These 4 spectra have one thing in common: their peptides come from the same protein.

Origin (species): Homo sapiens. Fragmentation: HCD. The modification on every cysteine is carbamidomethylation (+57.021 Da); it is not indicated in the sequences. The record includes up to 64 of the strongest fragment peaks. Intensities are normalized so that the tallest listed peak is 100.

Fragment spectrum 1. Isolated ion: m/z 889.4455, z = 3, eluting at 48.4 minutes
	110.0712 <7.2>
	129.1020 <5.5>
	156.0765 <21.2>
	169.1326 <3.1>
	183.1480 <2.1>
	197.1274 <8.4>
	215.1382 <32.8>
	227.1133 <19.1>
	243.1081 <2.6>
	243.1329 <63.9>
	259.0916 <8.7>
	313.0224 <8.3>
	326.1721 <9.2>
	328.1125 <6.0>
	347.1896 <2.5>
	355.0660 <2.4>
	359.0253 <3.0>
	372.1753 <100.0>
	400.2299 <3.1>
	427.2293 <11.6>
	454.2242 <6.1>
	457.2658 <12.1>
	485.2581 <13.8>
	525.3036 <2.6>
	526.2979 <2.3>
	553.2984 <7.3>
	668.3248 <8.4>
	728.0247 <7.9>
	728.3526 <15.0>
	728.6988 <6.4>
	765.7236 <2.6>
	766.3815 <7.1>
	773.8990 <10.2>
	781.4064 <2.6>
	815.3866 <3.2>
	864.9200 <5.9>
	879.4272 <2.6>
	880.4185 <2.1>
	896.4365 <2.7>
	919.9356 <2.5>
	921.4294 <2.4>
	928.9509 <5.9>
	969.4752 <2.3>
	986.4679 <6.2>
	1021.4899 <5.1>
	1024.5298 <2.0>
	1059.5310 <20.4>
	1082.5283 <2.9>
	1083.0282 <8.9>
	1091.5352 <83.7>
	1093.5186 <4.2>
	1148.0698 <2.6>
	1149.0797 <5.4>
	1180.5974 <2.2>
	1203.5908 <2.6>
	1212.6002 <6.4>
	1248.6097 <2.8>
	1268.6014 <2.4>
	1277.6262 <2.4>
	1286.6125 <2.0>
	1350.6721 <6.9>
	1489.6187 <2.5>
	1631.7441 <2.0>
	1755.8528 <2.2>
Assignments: 156.0765 y1 +H | 227.1133 y2 +A | 427.2293 y4 +TV | 526.2979 y5 +V | 815.3866 y14^2 | 864.9200 y15^2 +V | 928.9509 y16^2 +Q | 986.4679 y17^2 +D | 1091.5352 y19^2 +PL | 1148.0698 y20^2 +I | 765.7236 y20^3 | 1212.6002 y21^2 +E | 243.1329 b2 +IE | 372.1753 b3 +E | 485.2581 b4 +I | 1059.5310 y19-CH4SO^2 | 1082.5283 y19-H2O^2 | 1083.0282 y19-NH3^2 | 1180.5974 y21-CH4SO^2 | 1203.5908 y21-H2O^2 | 1268.6014 y22-NH3^2 | 215.1382 a2 | 457.2658 a4 | 259.0916 int. EE | 326.1721 int. PLD | 553.2984 int. PLDQV | 668.3248 int. PLDQVD | 110.0712 imm(H)
Assignment: IEEIPLDQVDIDKENEM[Oxidation]LVTVAH
Match confidence: very strong

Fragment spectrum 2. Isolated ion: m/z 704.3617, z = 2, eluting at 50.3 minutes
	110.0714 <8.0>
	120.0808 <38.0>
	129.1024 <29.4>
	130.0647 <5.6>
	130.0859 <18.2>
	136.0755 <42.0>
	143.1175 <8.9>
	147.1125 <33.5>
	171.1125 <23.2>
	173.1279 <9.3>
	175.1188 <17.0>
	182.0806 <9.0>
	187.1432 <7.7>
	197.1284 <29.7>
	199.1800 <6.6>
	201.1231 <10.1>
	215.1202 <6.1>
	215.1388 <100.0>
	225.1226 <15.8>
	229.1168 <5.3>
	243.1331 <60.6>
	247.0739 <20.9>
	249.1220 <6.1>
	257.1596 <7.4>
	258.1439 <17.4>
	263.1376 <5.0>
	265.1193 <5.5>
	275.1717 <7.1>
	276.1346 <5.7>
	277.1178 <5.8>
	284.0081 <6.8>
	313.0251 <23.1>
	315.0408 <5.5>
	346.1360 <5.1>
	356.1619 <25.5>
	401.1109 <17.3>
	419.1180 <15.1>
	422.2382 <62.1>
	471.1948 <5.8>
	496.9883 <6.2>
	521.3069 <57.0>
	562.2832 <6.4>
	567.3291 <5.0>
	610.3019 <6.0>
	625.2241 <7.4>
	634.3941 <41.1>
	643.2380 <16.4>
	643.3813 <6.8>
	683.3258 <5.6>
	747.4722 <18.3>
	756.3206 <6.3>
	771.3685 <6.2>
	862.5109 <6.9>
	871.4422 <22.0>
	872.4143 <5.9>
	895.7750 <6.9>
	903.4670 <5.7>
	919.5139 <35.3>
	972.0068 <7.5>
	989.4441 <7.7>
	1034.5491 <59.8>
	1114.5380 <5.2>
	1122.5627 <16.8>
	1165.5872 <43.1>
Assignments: 147.1125 y1 +K | 275.1717 y2 +Q | 422.2382 y3 +F | 521.3069 y4 +V | 634.3941 y5 +I | 747.4722 y6 +I | 862.5109 y7 +D | 919.5139 y8 +G | 1034.5491 y9 +D | 1165.5872 y10 +M | 243.1331 b2 +EL | 129.1024 y1-H2O | 130.0859 y1-NH3 | 257.1596 y2-H2O | 258.1439 y2-NH3 | 225.1226 b2-H2O | 356.1619 b3-H2O | 471.1948 b4-H2O | 643.2380 b6-H2O | 756.3206 b7-H2O | 215.1388 a2 | 201.1231 int. DI-CO | 229.1168 int. DI | 247.0739 int. MD | 276.1346 int. FQ | 120.0808 imm(F)
Assignment: ELMDGDIIVFQK
Match confidence: very strong

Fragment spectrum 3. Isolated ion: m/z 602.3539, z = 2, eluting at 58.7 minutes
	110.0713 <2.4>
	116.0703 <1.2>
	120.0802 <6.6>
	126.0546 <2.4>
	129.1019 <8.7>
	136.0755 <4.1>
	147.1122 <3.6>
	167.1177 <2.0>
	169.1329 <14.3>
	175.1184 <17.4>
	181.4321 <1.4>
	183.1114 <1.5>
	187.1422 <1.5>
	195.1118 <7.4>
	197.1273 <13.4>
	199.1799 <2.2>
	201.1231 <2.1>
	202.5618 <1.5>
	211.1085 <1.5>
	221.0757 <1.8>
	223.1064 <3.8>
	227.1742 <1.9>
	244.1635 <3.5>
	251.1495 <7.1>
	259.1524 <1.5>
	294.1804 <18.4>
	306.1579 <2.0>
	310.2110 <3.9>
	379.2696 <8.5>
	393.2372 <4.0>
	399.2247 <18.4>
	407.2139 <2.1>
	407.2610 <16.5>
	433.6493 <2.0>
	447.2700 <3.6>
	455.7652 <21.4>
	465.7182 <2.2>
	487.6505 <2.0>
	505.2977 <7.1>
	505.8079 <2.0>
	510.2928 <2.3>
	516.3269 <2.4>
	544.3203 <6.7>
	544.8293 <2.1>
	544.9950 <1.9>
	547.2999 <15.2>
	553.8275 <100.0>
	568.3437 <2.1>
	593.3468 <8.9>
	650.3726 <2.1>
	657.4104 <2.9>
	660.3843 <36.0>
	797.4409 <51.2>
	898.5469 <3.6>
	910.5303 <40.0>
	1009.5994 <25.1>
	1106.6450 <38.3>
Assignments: 175.1184 y1 +R | 306.1579 y2 +M | 547.2999 y4 +QL | 660.3843 y5 +L | 797.4409 y6 +H | 399.2247 y6^2 | 910.5303 y7 +L | 455.7652 y7^2 | 1009.5994 y8 +V | 505.2977 y8^2 | 1106.6450 y9 +P | 553.8275 y9^2 | 195.1118 b2 +PP | 294.1804 b3 +V | 407.2610 b4 +L | 544.3203 b5 +H | 657.4104 b6 +L | 393.2372 b7^2 +Q | 898.5469 b8 +L | 167.1177 a2 | 379.2696 a4 | 516.3269 a5 | 593.3468 parent-H2O^2 | 169.1329 int. PV-CO | 197.1273 int. PV | 251.1495 int. LH | 310.2110 int. PVL | 447.2700 int. PVLH | 110.0713 imm(H)
Assignment: PPVLHLQLMR
Match confidence: very strong

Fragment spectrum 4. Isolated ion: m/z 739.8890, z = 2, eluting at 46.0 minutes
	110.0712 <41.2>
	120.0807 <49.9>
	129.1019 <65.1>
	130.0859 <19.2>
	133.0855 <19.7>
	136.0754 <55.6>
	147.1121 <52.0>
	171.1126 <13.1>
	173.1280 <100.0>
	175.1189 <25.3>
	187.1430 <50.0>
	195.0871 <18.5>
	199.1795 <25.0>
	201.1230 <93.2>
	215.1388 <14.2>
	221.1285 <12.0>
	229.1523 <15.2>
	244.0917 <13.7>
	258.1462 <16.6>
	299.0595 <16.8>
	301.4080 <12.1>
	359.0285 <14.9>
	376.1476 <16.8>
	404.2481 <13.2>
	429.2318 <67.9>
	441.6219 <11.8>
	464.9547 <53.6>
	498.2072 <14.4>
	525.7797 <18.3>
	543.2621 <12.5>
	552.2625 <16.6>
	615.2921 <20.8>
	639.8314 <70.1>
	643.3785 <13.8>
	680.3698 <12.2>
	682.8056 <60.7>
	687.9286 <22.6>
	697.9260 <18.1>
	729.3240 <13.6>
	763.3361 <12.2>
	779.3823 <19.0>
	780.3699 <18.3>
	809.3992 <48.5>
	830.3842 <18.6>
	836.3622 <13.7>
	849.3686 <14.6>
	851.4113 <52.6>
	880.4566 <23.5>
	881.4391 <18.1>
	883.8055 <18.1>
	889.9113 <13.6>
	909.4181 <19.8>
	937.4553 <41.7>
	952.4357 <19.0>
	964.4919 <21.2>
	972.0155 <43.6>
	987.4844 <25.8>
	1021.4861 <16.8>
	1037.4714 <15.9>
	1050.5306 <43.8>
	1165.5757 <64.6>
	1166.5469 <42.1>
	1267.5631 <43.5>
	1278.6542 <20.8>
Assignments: 147.1121 y1 +K | 552.2625 y4 +EFE | 680.3698 y5 +K | 809.3992 y6 +E | 937.4553 y7 +Q | 1050.5306 y8 +I | 525.7797 y8^2 | 1165.5757 y9 +D | 1278.6542 y10 +L | 639.8314 y10^2 | 201.1230 b2 +SL | 429.2318 b4 +LD | 129.1019 y1-H2O | 130.0859 y1-NH3 | 258.1462 y2-H2O | 173.1280 a2 | 120.0807 imm(F)
Assignment: SLLDIQEKEFEK
Match confidence: very strong

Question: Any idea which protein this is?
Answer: Ubiquitin carboxyl-terminal hydrolase 7 (USP7, Q93009).

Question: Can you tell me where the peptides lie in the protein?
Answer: PPVLHLQLMR (399-408), ELMDGDIIVFQK (759-770), IEEIPLDQVDIDKENEMLVTVAH (972-994), SLLDIQEKEFEK (1026-1037).

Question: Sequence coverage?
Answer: The protein has 1102 residues and they cover 57 of them (5%).